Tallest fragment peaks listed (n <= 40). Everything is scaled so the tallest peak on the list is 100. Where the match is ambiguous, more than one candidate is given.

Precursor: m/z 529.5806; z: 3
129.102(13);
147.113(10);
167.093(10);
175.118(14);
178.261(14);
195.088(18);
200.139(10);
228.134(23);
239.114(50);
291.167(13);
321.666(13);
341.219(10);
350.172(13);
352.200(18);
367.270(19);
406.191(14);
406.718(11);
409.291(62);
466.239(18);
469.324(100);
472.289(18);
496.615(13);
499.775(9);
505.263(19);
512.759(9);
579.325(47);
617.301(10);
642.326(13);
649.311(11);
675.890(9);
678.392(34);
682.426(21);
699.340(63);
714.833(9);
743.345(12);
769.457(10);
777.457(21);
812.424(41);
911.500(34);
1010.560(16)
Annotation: y4-NH3^2 228.134 | y6 682.426 | y4 472.289 | y1 175.118 | y13^2 743.345 | y11^2 649.311 | y7 769.457 | y12^2 714.833
Putative peptide: TGMC[+57.0215]AC[+57.0215]HSPLPSIR
Est. probability: 90%
PTMs: carbamidomethylation on C4 and carbamidomethylation on C6; Formula: C64H107N21O20S3; Calculated mass: 1585.7163 Da; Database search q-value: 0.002; Organism: Mus musculus; Observed mass: 1585.720 Da; Order taken from the database: C4-H7, P9-L10, P11-I13

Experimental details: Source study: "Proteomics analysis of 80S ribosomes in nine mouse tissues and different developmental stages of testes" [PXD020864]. The analysed material came from Mus musculus. The sample: material: liver; time: adult; extract: 80S ribosome (monosome) proteins. Cleaved with trypsin. Run on Orbitrap Fusion Lumos, fragmented with HCD.